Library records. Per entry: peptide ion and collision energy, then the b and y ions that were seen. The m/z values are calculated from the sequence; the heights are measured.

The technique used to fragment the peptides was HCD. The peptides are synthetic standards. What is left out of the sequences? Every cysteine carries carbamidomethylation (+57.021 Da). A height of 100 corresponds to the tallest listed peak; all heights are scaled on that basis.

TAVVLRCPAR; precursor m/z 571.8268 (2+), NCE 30
173.092,61 [b2] 175.119,100 [y1] 272.160,50 [b3] 343.209,16 [y3] 371.229,23 [b4] 436.250,7 [y7²⁺]
484.313,7 [b5] 485.784,7 [y8²⁺] 503.239,24 [y4] 640.414,7 [b6] 800.445,6 [b7] 968.535,58 [b9]
970.561,6 [y8]

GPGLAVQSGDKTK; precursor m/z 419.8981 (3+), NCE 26
147.113,3 [y1] 155.081,20 [b2] 188.631,2 [y3²⁺] 212.103,13 [b3] 248.160,3 [y2] 274.656,1 [y5²⁺]
318.172,6 [y6²⁺] 325.187,7 [b4] 376.255,6 [y3] 382.201,9 [y7²⁺] 396.224,13 [b5] 431.735,14 [y8²⁺]
467.254,40 [y9²⁺] 491.282,2 [y4] 495.293,11 [b6] 523.796,11 [y10²⁺] 548.304,13 [y5] 552.306,100 [y11²⁺]
556.291,1 [b12²⁺] 600.833,2 [y12²⁺] 623.351,2 [b7] 635.336,44 [y6] 763.394,19 [y7] 862.463,6 [y8]
882.432,1 [b10] 933.500,4 [y9]

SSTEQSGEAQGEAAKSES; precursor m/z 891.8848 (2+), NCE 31
175.071,17 [b2] 235.092,6 [y2] 276.119,12 [b3] 322.124,14 [y3] 405.162,33 [b4] 450.219,100 [y4]
521.257,62 [y5] 533.220,26 [b5] 592.294,72 [y6] 620.252,15 [b6] 677.274,6 [b7] 721.336,16 [y7]
778.358,83 [y8] 806.316,14 [b8] 877.353,13 [b9] 906.416,24 [y9] 977.453,64 [y10] 1005.412,6 [b10]
1062.433,4 [b11] 1106.496,16 [y11] 1163.517,64 [y12] 1191.476,6 [b12] 1250.550,90 [y13] 1262.513,5 [b13]
1333.550,5 [b14] 1378.608,23 [y14] 1507.651,7 [y15]

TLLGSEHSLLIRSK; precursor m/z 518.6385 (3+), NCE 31
147.113,1 [y1] 215.139,26 [b2] 234.145,1 [y2] 308.711,1 [y5²⁺] 328.223,1 [b3] 385.245,1 [b4]
390.246,3 [y3] 408.769,1 [y7²⁺] 472.277,1 [b5] 477.298,6 [y8²⁺] 503.330,3 [y4] 541.819,2 [y9²⁺]
585.336,5 [y10²⁺] 613.846,38 [y11²⁺] 616.414,4 [y5] 670.388,100 [y12²⁺] 726.930,5 [y13²⁺] 729.498,3 [y6]
738.378,1 [b7] 816.530,6 [y7] 938.494,1 [b9] 953.589,2 [y8] 1082.632,1 [y9] 1169.664,1 [y10]
1226.685,1 [y11]

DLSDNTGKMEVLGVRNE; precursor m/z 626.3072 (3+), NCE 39
148.060,23 [y1] 229.118,28 [b2] 262.103,4 [y2] 316.150,4 [b3] 344.193,2 [y6²⁺] 418.204,16 [y3]
431.177,1 [b4] 517.273,14 [y4] 574.294,100 [y5] 587.816,3 [y10²⁺] 616.327,2 [y11²⁺] 646.268,1 [b6]
687.378,62 [y6] 723.872,2 [y13²⁺] 781.386,2 [y14²⁺] 786.447,33 [y7] 824.902,5 [y15²⁺] 831.384,2 [b8]
915.489,25 [y8] 962.425,6 [b9] 1046.530,33 [y9] 1091.467,5 [b10] 1174.625,5 [y10] 1190.536,2 [b11]
1231.646,9 [y11]

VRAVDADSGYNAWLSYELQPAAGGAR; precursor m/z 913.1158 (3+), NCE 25
175.119,6 [y1] 300.167,9 [y7²⁺] 303.178,4 [y3] 360.199,11 [y4] 426.282,3 [b4] 431.236,3 [y5]
541.309,4 [b5] 574.770,7 [b11²⁺] 599.326,100 [y7] 610.289,19 [b12²⁺] 612.346,2 [b6] 703.328,11 [b13²⁺]
727.373,34 [b7] 727.385,34 [y8] 759.870,12 [b14²⁺] 803.386,8 [b15²⁺] 814.405,5 [b8] 840.469,25 [y9]
871.427,6 [b9] 949.439,10 [b17²⁺] 969.511,21 [y10] 1005.987,3 [y19²⁺] 1034.490,4 [b10] 1070.011,3 [b19²⁺]
1132.575,11 [y11] 1148.533,5 [b11] 1219.570,52 [b12] 1219.607,52 [y12] 1332.691,12 [y13] 1405.650,12 [b13]
1518.734,14 [b14] 1518.770,14 [y14] 1605.766,4 [b15]

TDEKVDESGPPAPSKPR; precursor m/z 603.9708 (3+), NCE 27
175.119,4 [y1] 217.082,16 [b2] 272.172,7 [y2] 292.679,30 [y5²⁺] 346.124,5 [b3] 376.724,5 [y7²⁺]
425.251,90 [y8²⁺] 453.761,11 [y9²⁺] 481.209,10 [b9²⁺] 487.299,6 [y4] 497.277,14 [y10²⁺] 529.735,24 [b10²⁺]
573.288,7 [b5] 578.262,5 [b11²⁺] 584.352,74 [y5] 613.780,8 [b12²⁺] 619.312,22 [y12²⁺] 655.389,13 [y6]
668.846,21 [y13²⁺] 688.315,7 [b6] 732.894,8 [y14²⁺] 752.441,100 [y7] 797.415,11 [y15²⁺] 817.357,9 [b7]
904.389,7 [b8] 961.411,66 [b9] 1226.554,12 [b12]

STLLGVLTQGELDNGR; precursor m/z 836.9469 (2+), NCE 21
175.119,3 [y1] 189.087,3 [b2] 232.140,10 [y2] 302.171,42 [b3] 346.183,17 [y3] 415.255,32 [b4]
461.210,28 [y4] 472.277,22 [b5] 495.236,1 [y9²⁺] 551.778,2 [y10²⁺] 571.345,69 [b6] 574.294,28 [y5]
601.312,2 [y11²⁺] 629.823,8 [y12²⁺] 684.429,41 [b7] 686.365,39 [y13²⁺] 703.337,15 [y6] 742.907,23 [y14²⁺]
760.358,96 [y7] 785.477,21 [b8] 793.431,1 [y15²⁺] 888.417,44 [y8] 913.535,18 [b9] 970.557,6 [b10]
989.465,99 [y9] 1099.599,10 [b11] 1102.549,100 [y10] 1201.617,17 [y11] 1212.683,7 [b12] 1258.639,61 [y12]
1327.710,8 [b13] 1371.723,7 [y13] 1441.753,4 [b14] 1484.807,1 [y14] 1498.775,1 [b15]